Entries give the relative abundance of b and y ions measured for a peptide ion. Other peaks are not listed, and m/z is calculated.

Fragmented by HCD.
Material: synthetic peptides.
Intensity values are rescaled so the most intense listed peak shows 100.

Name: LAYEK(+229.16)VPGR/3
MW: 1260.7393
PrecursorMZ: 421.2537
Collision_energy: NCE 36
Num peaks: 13
165.100 2 y3++
175.119 41 y1
185.128 18 b2
232.140 4 y2
329.193 54 y3
348.192 1 b3
393.263 32 y5++
428.262 14 y4
457.785 31 y6++
539.316 100 y7++
574.835 65 y8++
785.519 1 y5
914.562 1 y6

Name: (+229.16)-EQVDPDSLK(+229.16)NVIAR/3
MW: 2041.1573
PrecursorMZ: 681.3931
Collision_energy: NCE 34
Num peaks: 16
175.119 12 y1
246.156 2 y2
359.213 7 b1
487.271 4 b2
565.366 54 y8++
572.352 1 y5
586.340 3 b3
671.406 100 y10++
701.367 46 b4
728.920 1 y11++
735.914 2 b9++
792.935 2 b10++
842.483 3 y13++
899.012 2 b12++
913.446 5 b6
934.530 3 b13++

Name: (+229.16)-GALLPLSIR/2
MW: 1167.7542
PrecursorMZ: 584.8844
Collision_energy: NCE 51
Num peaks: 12
175.119 45 y1
287.192 25 b1
288.203 13 y2
358.229 69 b2
375.235 5 y3
471.313 100 b3
488.319 2 y4
584.397 61 b4
681.450 2 b5
698.456 2 y6
794.534 1 b6
811.540 1 y7

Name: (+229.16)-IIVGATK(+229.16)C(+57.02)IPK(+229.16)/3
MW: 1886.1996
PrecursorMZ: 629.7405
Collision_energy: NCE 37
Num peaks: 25
343.254 56 b1
376.276 18 y1
456.338 37 b2
473.328 100 y2
552.354 8 y5++
555.407 22 b3
571.389 13 b7++
586.413 9 y3
602.878 11 y6++
612.428 8 b4
638.397 10 y7++
651.404 36 b8++
666.907 36 y8++
683.465 9 b5
707.946 31 b9++
716.442 36 y9++
746.443 14 y4
772.984 55 y10++
784.513 6 b6
1141.771 1 b7
1204.749 2 y6
1301.802 2 b8
1332.807 4 y8
1414.886 2 b9
1431.876 1 y9

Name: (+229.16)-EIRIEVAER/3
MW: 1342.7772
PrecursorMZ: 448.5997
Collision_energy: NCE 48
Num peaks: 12
175.119 100 y1
304.162 7 y2
314.703 28 b3++
359.213 81 b1
371.245 4 b4++
375.199 15 y3
435.766 16 b5++
472.297 23 b2
474.267 18 y4
603.310 12 y5
716.394 15 y6
870.525 2 b5

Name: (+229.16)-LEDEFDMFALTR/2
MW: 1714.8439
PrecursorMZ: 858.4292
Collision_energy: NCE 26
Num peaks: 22
175.119 29 y1
276.167 5 y2
343.254 31 b1
389.251 4 y3
460.288 5 y4
472.297 29 b2
587.324 83 b3
607.356 4 y5
716.366 18 b4
738.397 100 y6
853.424 6 y7
863.435 6 b5
978.462 95 b6
1000.492 14 y8
1109.502 14 b7
1129.535 53 y9
1244.562 14 y10
1256.571 9 b8
1327.608 12 b9
1373.604 19 y11
1440.692 8 b10
1541.740 6 b11

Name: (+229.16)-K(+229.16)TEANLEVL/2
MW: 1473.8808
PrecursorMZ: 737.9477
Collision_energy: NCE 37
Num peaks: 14
132.102 2 y1
231.170 5 y2
444.781 14 b4++
501.803 100 b5++
558.345 42 b6++
587.428 4 b1
622.866 72 b7++
672.400 5 b8++
688.476 1 b2
817.518 3 b3
888.555 3 b4
1002.598 10 b5
1115.682 2 b6
1244.725 3 b7

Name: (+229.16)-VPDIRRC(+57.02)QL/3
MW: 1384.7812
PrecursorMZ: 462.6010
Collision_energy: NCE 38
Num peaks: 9
132.102 2 y1
329.239 34 b1
366.700 83 y5++
423.242 100 y6++
426.291 2 b2
529.282 3 y8++
541.318 67 b3
563.821 3 b7++
576.292 2 y4

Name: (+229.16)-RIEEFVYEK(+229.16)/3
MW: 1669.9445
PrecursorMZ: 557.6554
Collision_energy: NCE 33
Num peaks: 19
193.639 3 b1++
314.703 18 b3++
334.694 11 y3++
376.276 46 y1
379.224 44 b4++
452.758 47 b5++
502.292 74 b6++
505.318 61 y2
583.824 30 b7++
628.398 4 b3
648.345 18 b8++
668.382 100 y3
767.450 15 y4
904.509 15 b5
914.518 10 y5
1003.577 12 b6
1043.561 3 y6
1166.641 2 b7
1295.683 2 b8

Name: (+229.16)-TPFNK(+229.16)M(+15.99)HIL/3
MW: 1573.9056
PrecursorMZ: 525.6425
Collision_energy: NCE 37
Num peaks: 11
132.102 1 y1
245.186 9 y2
331.218 25 b1
382.245 5 y3
428.271 2 b2
523.824 100 b5++
575.339 14 b3
597.341 73 b6++
622.855 1 y8++
665.871 19 b7++
689.382 5 b4

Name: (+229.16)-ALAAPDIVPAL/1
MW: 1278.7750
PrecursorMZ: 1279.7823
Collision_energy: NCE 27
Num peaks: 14
300.192 5 y3
301.207 2 b1
399.260 1 y4
414.291 5 b2
485.328 13 b3
556.366 46 b4
724.424 6 y7
768.445 21 b6
795.461 2 y8
881.529 33 b7
979.582 1 y10
980.598 100 b8
1077.651 1 b9
1148.688 5 b10

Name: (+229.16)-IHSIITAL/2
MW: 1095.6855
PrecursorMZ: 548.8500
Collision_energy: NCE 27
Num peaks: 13
132.102 5 y1
203.139 20 y2
304.187 25 y3
340.718 73 b4++
397.260 83 b5++
417.271 8 y4
447.784 100 b6++
480.313 8 b2
483.303 58 b7++
567.345 12 b3
680.429 32 b4
793.513 32 b5
894.561 5 b6

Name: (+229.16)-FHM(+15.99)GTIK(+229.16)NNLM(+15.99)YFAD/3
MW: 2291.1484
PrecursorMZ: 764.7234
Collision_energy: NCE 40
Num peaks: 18
134.045 16 y1
205.082 29 y2
257.652 32 b2++
331.170 29 b3++
352.150 7 y3
359.681 27 b4++
377.239 65 b1
410.205 27 b5++
466.747 5 b6++
514.298 100 b2
645.376 29 b7++
702.397 16 b8++
737.384 11 y10++
759.419 55 b9++
815.961 37 b10++
819.402 9 b5
889.478 10 b11++
932.486 5 b6